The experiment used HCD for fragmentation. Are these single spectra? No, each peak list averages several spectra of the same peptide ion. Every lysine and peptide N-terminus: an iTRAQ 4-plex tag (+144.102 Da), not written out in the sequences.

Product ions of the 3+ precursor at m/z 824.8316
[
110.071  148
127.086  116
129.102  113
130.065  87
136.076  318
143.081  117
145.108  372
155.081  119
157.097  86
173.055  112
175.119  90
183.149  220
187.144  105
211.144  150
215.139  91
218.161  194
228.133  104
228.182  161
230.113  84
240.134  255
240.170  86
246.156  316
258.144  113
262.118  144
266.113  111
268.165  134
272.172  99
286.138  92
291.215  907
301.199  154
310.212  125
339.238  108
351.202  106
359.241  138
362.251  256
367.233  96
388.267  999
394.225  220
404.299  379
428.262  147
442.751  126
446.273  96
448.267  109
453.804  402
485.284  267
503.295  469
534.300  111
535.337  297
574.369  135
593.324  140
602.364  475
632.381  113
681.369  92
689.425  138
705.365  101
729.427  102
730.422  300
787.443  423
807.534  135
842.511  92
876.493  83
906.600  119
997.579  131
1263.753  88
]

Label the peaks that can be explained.
291.215 (y1) | 388.267 (y2) | 535.337 (y3) | 807.534 (y4) | 906.600 (y5) | 453.804 (y5^2) | 1263.753 (y8) | 632.381 (y8^2) | 246.156 (b1) | 359.241 (b2) | 446.273 (b3) | 503.295 (b4) | 602.364 (b5) | 730.422 (b6) | 787.443 (b7) | 997.579 (b9) | 428.262 (b3-H2O) | 485.284 (b4-H2O) | 218.161 (a1) | 574.369 (a5) | 127.086 (internal-GP-CO) | 129.102 (internal-GV-CO) | 155.081 (internal-GP) | 157.097 (internal-GV) | 183.149 (internal-PL-CO) | 211.144 (internal-PL) | 228.133 (internal-VQ) | 240.134 (internal-ISG-H2O) | 258.144 (internal-ISG) | 268.165 (internal-GPL) | 310.212 (internal-PLV) | 367.233 (internal-GPLV) | 145.108 (whole tag)

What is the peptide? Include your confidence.
TISGVQGPLVIIEDVKFPK
ID confidence: 0.99

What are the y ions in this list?
y1, y2, y3, y4, y5 and y8.

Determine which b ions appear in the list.
b1, b2, b3, b4, b5, b6, b7 and b9.

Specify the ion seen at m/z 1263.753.
The ion at m/z 1263.753 is y8, corresponding to the last 8 residues (IEDVKFPK), charge 1+.